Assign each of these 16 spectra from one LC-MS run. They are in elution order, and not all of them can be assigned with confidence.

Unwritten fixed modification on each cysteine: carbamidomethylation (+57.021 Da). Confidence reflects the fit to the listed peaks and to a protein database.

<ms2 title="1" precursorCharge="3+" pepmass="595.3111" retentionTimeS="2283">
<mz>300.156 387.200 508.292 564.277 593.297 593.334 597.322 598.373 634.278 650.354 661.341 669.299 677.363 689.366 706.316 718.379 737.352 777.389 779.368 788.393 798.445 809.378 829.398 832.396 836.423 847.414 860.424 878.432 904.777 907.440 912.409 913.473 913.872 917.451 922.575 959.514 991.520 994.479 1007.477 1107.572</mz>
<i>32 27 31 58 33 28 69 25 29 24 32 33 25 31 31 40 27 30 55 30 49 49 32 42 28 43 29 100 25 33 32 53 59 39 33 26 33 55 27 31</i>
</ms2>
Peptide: IPVETHIFEGNETGIK (90%)
Cleavages seen: 5 of 15
Peak assignments: y6 = 661.34, b6 = 677.36, y7 = 718.38, y8-H2O = 829.40, y8 = 847.41, y9 = 994.48, y10 = 1107.57

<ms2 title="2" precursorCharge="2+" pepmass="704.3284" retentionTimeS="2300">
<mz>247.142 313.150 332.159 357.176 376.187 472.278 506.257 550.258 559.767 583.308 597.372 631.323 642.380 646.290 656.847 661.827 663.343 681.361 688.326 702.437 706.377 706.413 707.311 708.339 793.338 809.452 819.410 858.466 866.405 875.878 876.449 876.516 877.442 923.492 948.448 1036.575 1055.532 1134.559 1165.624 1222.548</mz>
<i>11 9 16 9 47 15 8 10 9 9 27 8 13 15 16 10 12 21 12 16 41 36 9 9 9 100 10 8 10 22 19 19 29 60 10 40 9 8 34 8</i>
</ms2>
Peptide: SVDASEILDSEDK (60%)
Peak assignments: y6-H2O = 688.33, y7 = 819.41, y8 = 948.45

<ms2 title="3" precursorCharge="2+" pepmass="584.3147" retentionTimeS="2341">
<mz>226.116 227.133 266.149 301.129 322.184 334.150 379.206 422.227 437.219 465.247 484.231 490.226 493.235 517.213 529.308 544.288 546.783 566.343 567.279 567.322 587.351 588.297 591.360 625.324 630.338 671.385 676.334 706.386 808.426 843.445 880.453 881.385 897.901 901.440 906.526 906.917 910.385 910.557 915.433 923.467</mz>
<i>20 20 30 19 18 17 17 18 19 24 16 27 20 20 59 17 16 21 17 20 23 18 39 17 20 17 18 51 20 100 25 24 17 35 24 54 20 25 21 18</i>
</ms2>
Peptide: NPIHDVLGFR (99%)
Cleavages seen: 6 of 9
Peak assignments: y2 = 322.18, y3 = 379.21, y7++ = 422.23, int. IHDV = 465.25, y5 = 591.36, b6 = 676.33, y6 = 706.39, y7 = 843.45

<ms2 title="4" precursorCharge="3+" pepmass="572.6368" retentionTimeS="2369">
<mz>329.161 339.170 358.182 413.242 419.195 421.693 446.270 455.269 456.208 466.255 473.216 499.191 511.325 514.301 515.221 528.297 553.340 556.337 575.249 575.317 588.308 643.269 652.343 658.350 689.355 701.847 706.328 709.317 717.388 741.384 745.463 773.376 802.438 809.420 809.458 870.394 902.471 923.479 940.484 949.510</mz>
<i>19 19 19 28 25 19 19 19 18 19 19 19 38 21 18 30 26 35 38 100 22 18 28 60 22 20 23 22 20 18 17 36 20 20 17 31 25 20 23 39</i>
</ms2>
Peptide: VTILECVKDPDASIR (90%)
Cleavages seen: 5 of 14
Peak assignments: y4 = 446.27, b5 = 556.34, y6 = 658.35, y12++ = 701.85, y7 = 773.38

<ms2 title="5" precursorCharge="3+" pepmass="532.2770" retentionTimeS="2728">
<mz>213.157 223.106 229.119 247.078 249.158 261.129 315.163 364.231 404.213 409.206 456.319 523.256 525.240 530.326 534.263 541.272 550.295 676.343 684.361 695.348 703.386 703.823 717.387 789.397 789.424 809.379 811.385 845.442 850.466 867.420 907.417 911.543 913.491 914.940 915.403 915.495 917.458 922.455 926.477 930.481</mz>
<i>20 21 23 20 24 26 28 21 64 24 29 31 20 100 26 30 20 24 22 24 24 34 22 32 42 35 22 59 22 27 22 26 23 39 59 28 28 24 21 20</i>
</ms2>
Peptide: DLLHAVEYLHAEGK (90%)
Cleavages seen: 5 of 13
Peak assignments: b2 = 229.12, y3-H2O = 315.16, y4 = 404.21, y7++ = 409.21, y5-H2O = 523.26, y5 = 541.27, b5 = 550.30

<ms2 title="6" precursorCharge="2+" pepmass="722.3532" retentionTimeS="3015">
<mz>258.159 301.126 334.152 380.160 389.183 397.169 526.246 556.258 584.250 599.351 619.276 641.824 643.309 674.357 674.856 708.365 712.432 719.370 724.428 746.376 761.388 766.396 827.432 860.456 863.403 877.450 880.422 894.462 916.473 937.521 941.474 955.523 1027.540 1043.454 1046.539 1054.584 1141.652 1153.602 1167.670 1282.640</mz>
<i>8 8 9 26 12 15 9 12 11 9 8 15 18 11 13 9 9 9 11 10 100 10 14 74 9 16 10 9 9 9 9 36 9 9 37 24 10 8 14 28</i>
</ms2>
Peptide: YSFWVSSALNNR (90%)
Cleavages seen: 4 of 11
Peak assignments: b3-H2O = 380.16, a4 = 556.26, b4 = 584.25, y6 = 674.36, y7 = 761.39, y8 = 860.46, y9 = 1046.54
Probably mixed in: FELVDQLTHLTK [z=2] - y5 = 599.35, y6 = 712.43, y8 = 955.52, y9 = 1054.58, y10 = 1167.67

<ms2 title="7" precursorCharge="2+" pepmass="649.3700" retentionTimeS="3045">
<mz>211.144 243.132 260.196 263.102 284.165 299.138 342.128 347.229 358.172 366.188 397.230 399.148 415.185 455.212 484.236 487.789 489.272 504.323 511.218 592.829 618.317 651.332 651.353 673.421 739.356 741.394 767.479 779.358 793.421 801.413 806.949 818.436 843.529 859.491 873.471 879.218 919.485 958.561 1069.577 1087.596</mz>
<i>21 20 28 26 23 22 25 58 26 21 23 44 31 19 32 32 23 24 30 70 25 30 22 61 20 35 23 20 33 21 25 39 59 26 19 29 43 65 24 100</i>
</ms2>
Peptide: LPEDGIGGLVSLK (99%)
Cleavages seen: 8 of 12
Peak assignments: b2 = 211.14, y2 = 260.20, int. PED = 342.13, y3 = 347.23, int. PEDG = 399.15, b4 = 455.21, y12++ = 592.83, y7 = 673.42, b8 = 739.36, y9 = 843.53, y10 = 958.56, y11-H2O = 1069.58, y11 = 1087.60

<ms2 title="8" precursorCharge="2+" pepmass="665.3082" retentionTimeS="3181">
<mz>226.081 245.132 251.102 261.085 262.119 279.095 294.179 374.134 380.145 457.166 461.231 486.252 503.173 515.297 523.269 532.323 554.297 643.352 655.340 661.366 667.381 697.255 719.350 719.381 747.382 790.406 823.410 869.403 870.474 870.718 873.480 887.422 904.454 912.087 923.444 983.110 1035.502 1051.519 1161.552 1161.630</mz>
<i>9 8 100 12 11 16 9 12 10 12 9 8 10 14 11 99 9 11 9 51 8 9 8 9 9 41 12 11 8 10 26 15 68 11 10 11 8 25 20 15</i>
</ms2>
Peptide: DYFNEEPFLR (99%)
Cleavages seen: 5 of 9
Peak assignments: a2 = 251.10, b2-H2O = 261.09, int. FN = 262.12, b2 = 279.10, y4-NH3 = 515.30, y4 = 532.32, y5-H2O = 643.35, y5 = 661.37, y6 = 790.41, y7-NH3 = 887.42, y7 = 904.45, y8 = 1051.52

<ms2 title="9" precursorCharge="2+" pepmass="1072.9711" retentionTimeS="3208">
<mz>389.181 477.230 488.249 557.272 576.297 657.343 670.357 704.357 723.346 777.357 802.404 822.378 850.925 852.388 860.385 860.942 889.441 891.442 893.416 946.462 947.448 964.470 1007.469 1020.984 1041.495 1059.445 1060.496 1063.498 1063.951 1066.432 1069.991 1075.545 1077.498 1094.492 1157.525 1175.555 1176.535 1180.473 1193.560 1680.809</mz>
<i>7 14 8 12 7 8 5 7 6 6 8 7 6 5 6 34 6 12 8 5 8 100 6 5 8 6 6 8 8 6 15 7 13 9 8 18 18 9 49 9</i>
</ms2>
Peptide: DPWGGPLEINTADSATDDDR (60%)
Peak assignments: b7 = 723.35, b8 = 852.39, b9-H2O = 947.45, precursor-H2O++ = 1063.95, y10 = 1066.43, y11 = 1180.47

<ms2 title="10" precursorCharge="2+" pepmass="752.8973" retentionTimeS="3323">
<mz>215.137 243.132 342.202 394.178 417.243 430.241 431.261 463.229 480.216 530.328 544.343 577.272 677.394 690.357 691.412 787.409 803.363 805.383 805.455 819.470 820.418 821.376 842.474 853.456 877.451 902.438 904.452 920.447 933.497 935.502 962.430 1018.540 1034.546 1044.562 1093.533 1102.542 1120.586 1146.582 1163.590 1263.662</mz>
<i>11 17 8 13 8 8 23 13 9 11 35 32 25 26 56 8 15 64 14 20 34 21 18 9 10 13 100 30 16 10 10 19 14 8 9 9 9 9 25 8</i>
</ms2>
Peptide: LEVETLWDTAVTK (90%)
Cleavages seen: 5 of 12
Peak assignments: a2 = 215.14, b2 = 243.13, b3 = 342.20, y7 = 820.42, y8 = 933.50, y9 = 1034.55, y10 = 1163.59

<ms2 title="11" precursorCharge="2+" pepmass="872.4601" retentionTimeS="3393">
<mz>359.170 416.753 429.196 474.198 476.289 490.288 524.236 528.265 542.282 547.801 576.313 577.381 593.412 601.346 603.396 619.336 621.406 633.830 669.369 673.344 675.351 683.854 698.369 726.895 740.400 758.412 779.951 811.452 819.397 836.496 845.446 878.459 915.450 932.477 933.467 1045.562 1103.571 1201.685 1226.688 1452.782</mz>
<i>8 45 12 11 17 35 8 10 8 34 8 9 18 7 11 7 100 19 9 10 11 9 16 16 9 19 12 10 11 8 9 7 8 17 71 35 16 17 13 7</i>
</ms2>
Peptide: VDLEAIGIPYPSEVNK (90%)
Cleavages seen: 5 of 15
Peak assignments: int. DLEA = 429.20, b5 = 528.27, y6 = 673.34, b7 = 698.37, b8 = 811.45, y8-H2O = 915.45, y8 = 933.47, y10 = 1103.57

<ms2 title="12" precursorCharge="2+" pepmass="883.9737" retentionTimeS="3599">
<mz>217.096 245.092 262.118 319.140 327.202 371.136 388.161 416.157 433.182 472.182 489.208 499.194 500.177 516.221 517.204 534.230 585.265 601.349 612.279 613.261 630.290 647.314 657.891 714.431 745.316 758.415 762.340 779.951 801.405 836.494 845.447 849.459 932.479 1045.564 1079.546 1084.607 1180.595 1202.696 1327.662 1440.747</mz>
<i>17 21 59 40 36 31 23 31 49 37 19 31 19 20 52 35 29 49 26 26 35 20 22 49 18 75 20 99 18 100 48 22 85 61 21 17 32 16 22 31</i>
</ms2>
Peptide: NLVLFTETGQFGTLAR (90%)
Cleavages seen: 5 of 15
Peak assignments: b3 = 327.20, y8 = 849.46, y10 = 1079.55, y11 = 1180.60, y12 = 1327.66, y13 = 1440.75

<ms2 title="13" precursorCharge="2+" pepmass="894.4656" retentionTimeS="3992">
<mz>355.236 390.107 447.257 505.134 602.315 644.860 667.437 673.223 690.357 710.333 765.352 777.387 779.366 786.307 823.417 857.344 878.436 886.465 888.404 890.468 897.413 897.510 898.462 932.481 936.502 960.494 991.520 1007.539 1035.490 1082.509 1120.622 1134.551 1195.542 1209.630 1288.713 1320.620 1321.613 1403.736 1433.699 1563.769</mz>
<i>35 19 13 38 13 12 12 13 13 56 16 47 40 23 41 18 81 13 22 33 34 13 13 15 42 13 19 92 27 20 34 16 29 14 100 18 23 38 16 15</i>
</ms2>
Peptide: QLLIGEVADCLSNLSR (90%)
Cleavages seen: 4 of 15
Peak assignments: b3 = 355.24, y9 = 1035.49, b10-NH3 = 1082.51, y10 = 1134.55, y12 = 1320.62, y12 M+1 = 1321.61, y13 = 1433.70

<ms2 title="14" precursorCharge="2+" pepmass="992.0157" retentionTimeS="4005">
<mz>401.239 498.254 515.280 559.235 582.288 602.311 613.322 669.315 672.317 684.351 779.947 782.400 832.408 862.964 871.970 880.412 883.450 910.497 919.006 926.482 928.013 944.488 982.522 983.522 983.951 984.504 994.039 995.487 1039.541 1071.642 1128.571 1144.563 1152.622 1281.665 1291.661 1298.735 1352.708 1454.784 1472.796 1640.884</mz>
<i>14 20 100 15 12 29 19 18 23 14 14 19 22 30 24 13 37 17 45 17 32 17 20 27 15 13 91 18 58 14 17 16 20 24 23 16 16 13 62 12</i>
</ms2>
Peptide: SVETTLAELGVTLSNSAYK (99%)
Cleavages seen: 9 of 18
Peak assignments: int. VTLS = 401.24, y5 = 582.29, b6-H2O = 613.32, y6 = 669.32, b7-H2O = 684.35, y7 = 782.40, y8 = 883.45, b9-H2O = 926.48, b9 = 944.49, y9 = 982.52, y10 = 1039.54, y11 = 1152.62, y12 = 1281.67, y13 = 1352.71

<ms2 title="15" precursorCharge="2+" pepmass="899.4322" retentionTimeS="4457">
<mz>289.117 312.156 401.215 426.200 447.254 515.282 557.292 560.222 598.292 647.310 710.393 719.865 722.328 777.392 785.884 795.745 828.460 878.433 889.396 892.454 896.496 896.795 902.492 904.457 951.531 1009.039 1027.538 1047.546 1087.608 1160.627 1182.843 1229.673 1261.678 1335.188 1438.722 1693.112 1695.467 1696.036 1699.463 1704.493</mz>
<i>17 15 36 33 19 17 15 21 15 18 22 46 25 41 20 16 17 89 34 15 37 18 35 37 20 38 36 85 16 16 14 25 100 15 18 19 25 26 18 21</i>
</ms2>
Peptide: LDMPDQAMSVAGLFFR (90%)
Cleavages seen: 4 of 15
Peak assignments: y6 = 710.39, y13++ = 719.87, y8 = 896.50, y9 = 1027.54, y13 = 1438.72

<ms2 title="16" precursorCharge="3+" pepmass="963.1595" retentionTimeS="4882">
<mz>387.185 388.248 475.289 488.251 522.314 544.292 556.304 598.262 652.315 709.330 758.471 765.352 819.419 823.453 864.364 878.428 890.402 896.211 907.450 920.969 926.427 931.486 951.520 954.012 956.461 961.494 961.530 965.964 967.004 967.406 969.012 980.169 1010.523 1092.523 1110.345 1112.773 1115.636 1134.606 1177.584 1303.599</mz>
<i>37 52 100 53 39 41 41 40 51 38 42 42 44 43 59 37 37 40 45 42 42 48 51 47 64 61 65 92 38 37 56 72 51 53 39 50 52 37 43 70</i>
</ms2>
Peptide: IM[+15.9949]TGIWNVEENPLTSAEEVLAVSLQK (60%)
Peak assignments: y3 = 388.25, y4 = 475.29, y7 = 758.47, b8 = 931.49, y10 = 1115.64, b11 = 1303.60

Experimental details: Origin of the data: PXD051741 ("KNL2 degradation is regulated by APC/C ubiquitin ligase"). Source organism: Arabidopsis thaliana. Experimental condition: extract: IgG bead affinity purification, in-gel tryptic digest. Digested with trypsin. Instrument used: maXis.